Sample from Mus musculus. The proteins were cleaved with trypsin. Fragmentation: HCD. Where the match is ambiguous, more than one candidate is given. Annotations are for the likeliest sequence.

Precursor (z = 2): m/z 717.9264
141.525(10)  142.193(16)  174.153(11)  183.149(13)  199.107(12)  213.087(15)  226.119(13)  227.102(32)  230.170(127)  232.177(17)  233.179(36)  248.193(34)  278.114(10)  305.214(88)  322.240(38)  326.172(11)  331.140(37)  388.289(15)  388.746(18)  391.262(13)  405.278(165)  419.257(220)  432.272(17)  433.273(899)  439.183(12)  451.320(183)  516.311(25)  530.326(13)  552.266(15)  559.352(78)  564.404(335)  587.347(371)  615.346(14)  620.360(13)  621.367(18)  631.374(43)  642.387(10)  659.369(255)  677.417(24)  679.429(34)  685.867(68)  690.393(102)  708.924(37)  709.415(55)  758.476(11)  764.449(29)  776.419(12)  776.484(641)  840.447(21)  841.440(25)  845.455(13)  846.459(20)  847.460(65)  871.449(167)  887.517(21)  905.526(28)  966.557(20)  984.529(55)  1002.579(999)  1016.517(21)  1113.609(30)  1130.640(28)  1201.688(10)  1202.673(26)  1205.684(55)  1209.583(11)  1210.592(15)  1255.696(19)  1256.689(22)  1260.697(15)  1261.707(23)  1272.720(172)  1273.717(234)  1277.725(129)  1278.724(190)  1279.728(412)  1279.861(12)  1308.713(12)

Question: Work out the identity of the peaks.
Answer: 451.32 y1 +K[TMTpro] | 564.40 y2 +L | 679.43 y3 +D | 776.48 y4 +P | 388.75 y4^2+ | 905.53 y5 +E | 1002.58 y6 +P | 433.27 b1 +[TMTpro]-Q | 530.33 b2 +P | 659.37 b3 +E | 871.45 b5 +PD | 984.53 b6 +L | 758.48 y4-18 | 887.52 y5-18 | 405.28 a1 | 631.37 a3 | 708.92 precursor-18^2+ | 709.42 precursor-17^2+ | 199.11 int. PE-28 | 213.09 int. PD | 227.10 int. PE | 326.17 int. PDL | 439.18 int. PEPD | 552.27 int. PEPDL | 305.21 tag ion

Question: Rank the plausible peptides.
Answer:
1. [TMTpro]-QPEPDLK[TMTpro] - almost certain, 99%

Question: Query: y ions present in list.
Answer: y1, y2, y3, y4, y5 and y6.

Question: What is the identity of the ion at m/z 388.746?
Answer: That peak, m/z 388.746, is y4^2+: the last 4 residues (PDLK), charge 2+.

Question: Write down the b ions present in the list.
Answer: b1, b2, b3, b5 and b6.

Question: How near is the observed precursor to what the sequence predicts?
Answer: The calculated m/z equals 717.9260; accordingly, the error equals +0.5 ppm.